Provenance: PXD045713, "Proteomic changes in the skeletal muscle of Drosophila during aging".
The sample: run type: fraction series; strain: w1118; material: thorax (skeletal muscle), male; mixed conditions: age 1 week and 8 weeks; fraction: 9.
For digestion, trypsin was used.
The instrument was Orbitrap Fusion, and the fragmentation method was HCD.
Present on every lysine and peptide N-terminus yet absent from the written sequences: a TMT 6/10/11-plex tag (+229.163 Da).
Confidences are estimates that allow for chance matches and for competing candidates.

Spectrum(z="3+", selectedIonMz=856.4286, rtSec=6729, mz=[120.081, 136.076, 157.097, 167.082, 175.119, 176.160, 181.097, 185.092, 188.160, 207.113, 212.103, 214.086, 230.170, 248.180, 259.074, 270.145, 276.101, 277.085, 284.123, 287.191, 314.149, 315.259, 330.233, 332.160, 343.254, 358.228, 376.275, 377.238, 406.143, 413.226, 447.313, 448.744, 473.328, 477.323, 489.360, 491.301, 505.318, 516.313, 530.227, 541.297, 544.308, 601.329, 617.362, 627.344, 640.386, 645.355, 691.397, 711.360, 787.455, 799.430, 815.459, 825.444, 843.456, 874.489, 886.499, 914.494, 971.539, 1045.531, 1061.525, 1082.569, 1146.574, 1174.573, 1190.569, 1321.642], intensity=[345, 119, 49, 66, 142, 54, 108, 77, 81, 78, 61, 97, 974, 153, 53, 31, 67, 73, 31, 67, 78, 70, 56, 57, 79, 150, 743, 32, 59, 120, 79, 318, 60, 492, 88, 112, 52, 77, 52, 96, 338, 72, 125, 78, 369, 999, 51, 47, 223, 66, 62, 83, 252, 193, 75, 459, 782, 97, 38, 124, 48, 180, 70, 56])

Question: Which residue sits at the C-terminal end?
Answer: K, that is, lysine.

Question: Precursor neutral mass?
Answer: That works out to 2566.264 Da: (m/z − 1.00728) × 3.

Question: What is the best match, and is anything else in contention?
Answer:
#1 GAWTPTAMEFM[Oxidation]QPSFYTK | confident, 99%

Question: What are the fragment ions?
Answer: 120.081: immonium F; 136.076: immonium Y; 157.097: int PS-CO; 167.082: int PS-H2O; 185.092: int PS; 230.170: cleaved tag; 270.145: int PTA; 276.101: int M[Oxidation]Q; 287.191: b1; 314.149: int PSF-H2O; 330.233: a2; 332.160: int PSF; 358.228: b2; 376.275: y1; 477.323: y2; 516.313: a3; 530.227: int PTAME; 541.297: y7-H2O(2+); 544.308: b3; 617.362: a4; 627.344: b4-H2O; 640.386: y3; 645.355: b4; 787.455: y4; 815.459: a6; 825.444: b6-H2O; 843.456: b6; 874.489: y5; 886.499: a7; 914.494: b7; 971.539: y6; 1045.531: b8; 1082.569: y7-NH3; 1146.574: a9; 1174.573: b9; 1321.642: b10

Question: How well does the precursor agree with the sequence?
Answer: m/z (calc) = 856.4287; error = -0.1 ppm.

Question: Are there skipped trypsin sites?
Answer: No missed cleavages.

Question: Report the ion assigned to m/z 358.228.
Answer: The peak at m/z 358.228 is the ion b2, which here means the first 2 residues (GA), charge 1+.